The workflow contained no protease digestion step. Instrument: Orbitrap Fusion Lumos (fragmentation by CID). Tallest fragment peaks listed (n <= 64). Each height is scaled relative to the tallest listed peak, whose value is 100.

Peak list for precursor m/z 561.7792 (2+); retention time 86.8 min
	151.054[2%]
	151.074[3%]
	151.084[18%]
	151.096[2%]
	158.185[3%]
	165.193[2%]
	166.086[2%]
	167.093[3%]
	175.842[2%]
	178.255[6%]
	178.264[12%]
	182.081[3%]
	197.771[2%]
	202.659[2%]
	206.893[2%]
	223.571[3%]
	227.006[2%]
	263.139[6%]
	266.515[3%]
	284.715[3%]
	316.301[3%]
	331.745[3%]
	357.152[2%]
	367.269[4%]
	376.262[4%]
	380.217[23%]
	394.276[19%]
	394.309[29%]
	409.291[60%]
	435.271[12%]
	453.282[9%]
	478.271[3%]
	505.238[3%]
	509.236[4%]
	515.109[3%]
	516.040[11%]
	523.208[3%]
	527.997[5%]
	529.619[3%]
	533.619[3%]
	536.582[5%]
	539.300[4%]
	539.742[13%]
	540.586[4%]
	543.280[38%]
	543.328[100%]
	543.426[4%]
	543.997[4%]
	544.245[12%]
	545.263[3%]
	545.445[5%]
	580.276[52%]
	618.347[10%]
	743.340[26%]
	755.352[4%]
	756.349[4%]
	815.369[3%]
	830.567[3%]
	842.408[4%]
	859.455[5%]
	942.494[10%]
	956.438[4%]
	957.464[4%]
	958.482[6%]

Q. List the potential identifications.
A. VYPGYYLTF
Certainty: 99%

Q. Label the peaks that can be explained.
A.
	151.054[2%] ?
	151.074[3%] ?
	151.084[18%] ?
	151.096[2%] ?
	158.185[3%] ?
	165.193[2%] ?
	166.086[2%] y1
	167.093[3%] ?
	175.842[2%] ?
	178.255[6%] ?
	178.264[12%] ?
	182.081[3%] ?
	197.771[2%] ?
	202.659[2%] ?
	206.893[2%] ?
	223.571[3%] ?
	227.006[2%] ?
	263.139[6%] b2
	266.515[3%] ?
	284.715[3%] ?
	316.301[3%] ?
	331.745[3%] ?
	357.152[2%] ?
	367.269[4%] ?
	376.262[4%] ?
	380.217[23%] y3
	394.276[19%] ?
	394.309[29%] ?
	409.291[60%] ?
	435.271[12%] ?
	453.282[9%] ?
	478.271[3%] ?
	505.238[3%] ?
	509.236[4%] ?
	515.109[3%] ?
	516.040[11%] ?
	523.208[3%] ?
	527.997[5%] ?
	529.619[3%] ?
	533.619[3%] ?
	536.582[5%] ?
	539.300[4%] ?
	539.742[13%] ?
	540.586[4%] ?
	543.280[38%] y4
	543.328[100%] ?
	543.426[4%] ?
	543.997[4%] ?
	544.245[12%] ?
	545.263[3%] ?
	545.445[5%] ?
	580.276[52%] b5
	618.347[10%] ?
	743.340[26%] b6
	755.352[4%] ?
	756.349[4%] ?
	815.369[3%] ?
	830.567[3%] ?
	842.408[4%] y7-H2O
	859.455[5%] ?
	942.494[10%] ?
	956.438[4%] ?
	957.464[4%] b8
	958.482[6%] ?